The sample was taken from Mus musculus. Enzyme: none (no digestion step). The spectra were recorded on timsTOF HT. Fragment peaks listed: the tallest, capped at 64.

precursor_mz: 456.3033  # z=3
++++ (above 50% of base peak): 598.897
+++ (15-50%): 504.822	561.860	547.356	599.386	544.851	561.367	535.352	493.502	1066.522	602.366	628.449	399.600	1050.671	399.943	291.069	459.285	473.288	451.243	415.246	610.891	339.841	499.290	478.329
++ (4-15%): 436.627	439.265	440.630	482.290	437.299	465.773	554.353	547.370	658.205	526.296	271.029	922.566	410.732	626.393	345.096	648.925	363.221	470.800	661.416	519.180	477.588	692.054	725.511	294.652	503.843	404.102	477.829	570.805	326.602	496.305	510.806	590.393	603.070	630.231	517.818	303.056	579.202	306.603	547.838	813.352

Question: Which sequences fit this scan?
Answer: GIKNNVIRLLVK, probability 99%

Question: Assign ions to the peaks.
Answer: y10++ (598.90), b9++ (504.82), b10++ (561.37), y5 (628.45), y10+++ (399.60), b11++ (610.89), b8-H2O++ (439.27), y11+++ (437.30), y8++ (477.83), b9-NH3++ (496.31), y10-NH3++ (590.39)